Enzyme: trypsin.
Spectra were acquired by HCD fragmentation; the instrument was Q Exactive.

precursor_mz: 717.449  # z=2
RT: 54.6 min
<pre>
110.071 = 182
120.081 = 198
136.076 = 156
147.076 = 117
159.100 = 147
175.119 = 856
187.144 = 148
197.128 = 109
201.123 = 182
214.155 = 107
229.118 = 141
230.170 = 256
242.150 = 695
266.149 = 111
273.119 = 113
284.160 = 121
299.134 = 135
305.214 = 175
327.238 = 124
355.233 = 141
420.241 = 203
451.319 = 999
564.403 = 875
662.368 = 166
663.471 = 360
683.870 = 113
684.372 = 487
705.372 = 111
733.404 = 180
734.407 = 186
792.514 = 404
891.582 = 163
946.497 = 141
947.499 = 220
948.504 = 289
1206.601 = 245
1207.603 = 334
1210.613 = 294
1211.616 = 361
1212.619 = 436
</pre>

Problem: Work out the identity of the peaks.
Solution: [(451.319, "y1"), (564.403, "y2"), (663.471, "y3"), (792.514, "y4"), (891.582, "y5"), (242.150, "b3"), (355.233, "b4"), (214.155, "a3"), (327.238, "a4"), (305.214, "cleaved tag")]

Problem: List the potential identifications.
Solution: AGIISTVEVLK[+304.2071] - high

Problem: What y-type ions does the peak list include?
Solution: y1, y2, y3, y4 and y5.